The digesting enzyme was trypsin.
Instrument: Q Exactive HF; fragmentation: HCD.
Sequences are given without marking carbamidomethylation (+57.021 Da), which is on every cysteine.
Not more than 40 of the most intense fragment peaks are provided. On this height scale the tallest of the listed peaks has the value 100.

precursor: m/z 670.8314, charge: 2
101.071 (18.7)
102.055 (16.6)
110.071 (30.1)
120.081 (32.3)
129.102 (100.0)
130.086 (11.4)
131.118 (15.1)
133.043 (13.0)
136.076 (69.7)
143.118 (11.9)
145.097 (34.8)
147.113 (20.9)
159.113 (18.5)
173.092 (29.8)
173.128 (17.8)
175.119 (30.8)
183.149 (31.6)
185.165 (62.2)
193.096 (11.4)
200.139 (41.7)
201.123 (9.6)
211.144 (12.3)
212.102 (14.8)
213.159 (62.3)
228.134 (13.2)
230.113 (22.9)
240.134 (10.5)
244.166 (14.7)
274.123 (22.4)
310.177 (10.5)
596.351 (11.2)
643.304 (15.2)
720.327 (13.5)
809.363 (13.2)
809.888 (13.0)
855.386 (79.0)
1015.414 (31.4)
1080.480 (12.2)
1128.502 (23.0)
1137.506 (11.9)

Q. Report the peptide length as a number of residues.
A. It contains 11 residues.

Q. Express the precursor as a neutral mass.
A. Computed: 1339.648 Da. Method: (m/z − 1.00728) × 2.

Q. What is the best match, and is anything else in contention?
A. LVICPDEGFYK
Estimated confidence: secure
Close rivals: nothing close

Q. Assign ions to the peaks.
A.
- y1-H2O, 129.102
- y7, 855.386
- Y immonium, 136.076
- b2, 213.159
- a2, 185.165
- F immonium, 120.081
- y8, 1015.414
- y9, 1128.502
- IC internal, 274.123
- y1, 147.113
- E immonium, 102.055
- y5, 643.304
- C(cam) immonium, 133.043
- y1-NH3, 130.086
- y2, 310.177

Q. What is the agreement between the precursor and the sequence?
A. Against the calculated m/z of 670.8314, the error is 0.0 ppm.

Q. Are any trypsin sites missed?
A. There are none.